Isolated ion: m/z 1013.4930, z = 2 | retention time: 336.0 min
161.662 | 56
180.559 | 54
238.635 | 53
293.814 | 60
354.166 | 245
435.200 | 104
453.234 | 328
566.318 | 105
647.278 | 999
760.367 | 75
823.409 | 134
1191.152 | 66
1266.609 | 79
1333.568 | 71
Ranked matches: {"[Gln->pyro-Glu]-QIEVLQESENIIPDC[Carbamidomethyl]QK": "probable, 90%"}
Molecular formula: C86H140N22O32S
Precursor error: -0.5 ppm
Explained intensity: 85%
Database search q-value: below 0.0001
Measured neutral mass: 2024.971 Da
Order not fixed by the main ion series: Q1-E3, Q6-E7, S8-I11, P13-D14, C15-K17
Fragment assignments: 354.166 b3; 435.200 y3; 453.234 b4; 566.318 b5; 647.278 y5; 760.367 y6; 823.409 b7; 1266.609 b11

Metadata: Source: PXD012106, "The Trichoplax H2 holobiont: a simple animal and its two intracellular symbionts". Sample from Trichoplax sp. H2. The sample: material: whole animals. Proteins were digested with trypsin. Instrument used: Q Exactive. Fragmentation used: HCD.